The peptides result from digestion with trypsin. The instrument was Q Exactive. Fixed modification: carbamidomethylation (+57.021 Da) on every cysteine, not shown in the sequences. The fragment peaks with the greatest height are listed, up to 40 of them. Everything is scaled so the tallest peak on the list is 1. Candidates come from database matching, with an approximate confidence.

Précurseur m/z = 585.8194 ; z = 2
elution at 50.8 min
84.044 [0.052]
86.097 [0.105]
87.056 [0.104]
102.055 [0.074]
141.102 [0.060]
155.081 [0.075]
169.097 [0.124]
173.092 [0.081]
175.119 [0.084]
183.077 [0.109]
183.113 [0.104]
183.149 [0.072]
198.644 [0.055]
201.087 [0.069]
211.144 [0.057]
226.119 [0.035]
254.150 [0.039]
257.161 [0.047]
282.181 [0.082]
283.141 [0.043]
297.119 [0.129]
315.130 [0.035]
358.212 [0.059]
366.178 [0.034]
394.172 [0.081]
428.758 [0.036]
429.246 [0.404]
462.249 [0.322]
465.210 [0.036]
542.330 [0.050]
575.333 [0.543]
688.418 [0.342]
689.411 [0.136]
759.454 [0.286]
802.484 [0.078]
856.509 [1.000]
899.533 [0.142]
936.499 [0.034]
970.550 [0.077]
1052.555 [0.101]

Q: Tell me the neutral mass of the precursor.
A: Result 1169.624 Da; calc: (m/z − 1.00728) × 2.

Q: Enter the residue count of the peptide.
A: It contains 11 residues.

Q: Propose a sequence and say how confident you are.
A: EANPAILGMVR
Confidence: 99%

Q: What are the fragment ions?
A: 175.119 = y1; 462.249 = y4; 575.333 = y5; 688.418 = y6; 759.454 = y7; 856.509 = y8; 428.758 = y8^2; 970.550 = y9; 201.087 = b2; 315.130 = b3; 257.161 = y2-NH3; 183.077 = b2-H2O; 297.119 = b3-H2O; 394.172 = b4-H2O; 465.210 = b5-H2O; 102.055 = a1; 173.092 = a2; 141.102 = PA-CO internal; 169.097 = PA internal; 282.181 = PAI internal; 283.141 = ANP internal; 84.044 = imm(E-H2O); 86.097 = imm(L/I); 87.056 = imm(N)
Another precursor seems to contribute: VTAPLFIPQGK/2 at m/z 585.85, with 429.246 = y4; 542.330 = y5; 802.484 = y7; 899.533 = y8